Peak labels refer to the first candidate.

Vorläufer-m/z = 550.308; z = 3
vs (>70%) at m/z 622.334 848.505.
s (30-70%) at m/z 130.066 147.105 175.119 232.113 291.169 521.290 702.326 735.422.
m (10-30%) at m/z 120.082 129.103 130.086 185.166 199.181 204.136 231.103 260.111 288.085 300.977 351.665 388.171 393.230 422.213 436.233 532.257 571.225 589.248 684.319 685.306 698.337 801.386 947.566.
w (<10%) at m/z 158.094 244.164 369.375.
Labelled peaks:
848.505 y7
622.334 y5
735.422 y6
702.326 b6
175.119 y1
521.290 y4
232.113 a2
120.082 F immonium
685.306 b6-NH3
589.248 b5
801.386 b7
947.566 y8
388.171 b3
571.225 b5-H2O
393.230 y3
260.111 b2
684.319 b6-H2O
158.094 y1-NH3
First choice: C(+57.02)VQSNIVLLTQAFR
Confidence: 0.99
Molecular formula: C72H121N21O21S
Share of listed intensity explained: 67%
Bonds covered: 10 of 13
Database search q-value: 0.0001
Taxon: Homo sapiens

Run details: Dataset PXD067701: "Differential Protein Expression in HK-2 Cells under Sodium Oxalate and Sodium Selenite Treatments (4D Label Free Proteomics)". The sample was prepared from Homo sapiens. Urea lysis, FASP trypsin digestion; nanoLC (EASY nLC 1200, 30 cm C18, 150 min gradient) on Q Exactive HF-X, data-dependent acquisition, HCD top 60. Conditions of this sample: strain: HK-2; material: cells. The protease used was trypsin. Acquired with HCD fragmentation.